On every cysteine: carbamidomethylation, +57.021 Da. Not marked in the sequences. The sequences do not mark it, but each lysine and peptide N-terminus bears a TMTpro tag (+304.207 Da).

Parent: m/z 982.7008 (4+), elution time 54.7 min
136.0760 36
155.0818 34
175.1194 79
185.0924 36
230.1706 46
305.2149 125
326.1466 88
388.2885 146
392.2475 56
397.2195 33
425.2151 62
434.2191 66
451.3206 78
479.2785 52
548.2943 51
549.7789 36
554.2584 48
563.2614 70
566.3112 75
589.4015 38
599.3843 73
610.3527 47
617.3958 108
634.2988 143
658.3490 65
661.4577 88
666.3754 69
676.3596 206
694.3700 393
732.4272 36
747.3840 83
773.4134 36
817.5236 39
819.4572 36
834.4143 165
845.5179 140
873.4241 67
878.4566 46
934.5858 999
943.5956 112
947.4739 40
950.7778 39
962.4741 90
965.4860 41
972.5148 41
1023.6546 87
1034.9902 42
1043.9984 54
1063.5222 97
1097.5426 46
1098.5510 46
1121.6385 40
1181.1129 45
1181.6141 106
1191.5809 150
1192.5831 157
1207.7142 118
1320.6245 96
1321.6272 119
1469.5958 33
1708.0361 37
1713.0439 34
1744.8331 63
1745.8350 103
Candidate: SSSQPSSCCS(+79.97)DPSKPGGNVEGATQSLAEQMR, 60% / SSSQPSS(+79.97)CCSDPSKPGGNVEGATQSLAEQMR, 30%
Protein: Sequestosome-1 (SQSTM1, Q13501)
Taxon: Homo sapiens
Fragment ions, taking the likeliest candidate: 175.1194 is y(1), 305.2149 is intact tag, 326.1466 is int. PGGN, 392.2475 is b(1), 425.2151 is int. PGGNV, 434.2191 is y(3), 479.2785 is b(2), 554.2584 is int. PGGNVE, 563.2614 is y(4), 566.3112 is b(3), 599.3843 is int. PSK-H2O, 617.3958 is int. PSK, 634.2988 is y(5), 666.3754 is a(4), 676.3596 is b(4)-H2O, 694.3700 is b(4), 732.4272 is int. DPSK, 747.3840 is y(6), 773.4134 is b(5)-H2O, 834.4143 is y(7), 878.4566 is b(6), 947.4739 is b(7)-H2O, 962.4741 is y(8), 965.4860 is b(7), 1063.5222 is y(9), 1181.1129 is y(20) 2+, 1181.6141 is y(20) 2+ 13C, 1191.5809 is y(11), 1192.5831 is y(11) 13C, 1320.6245 is y(12), 1321.6272 is y(12) 13C, 1469.5958 is b(11)-H3PO4, 1744.8331 is y(17), 1745.8350 is y(17) 13C

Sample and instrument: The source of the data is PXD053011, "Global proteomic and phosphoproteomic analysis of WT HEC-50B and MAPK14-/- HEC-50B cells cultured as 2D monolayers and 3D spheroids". Sample organism: Homo sapiens. Sample details: strain: HEC-50B; material: cells; time: 12 days culture; extract: phosphopeptides (Fe-NTA enrichment); mixed conditions: wild type and MAPK14 knockout, 2D monolayer and 3D spheroid; fraction: 3. Protease for the digest: trypsin. Setup: Orbitrap Exploris 480, HCD.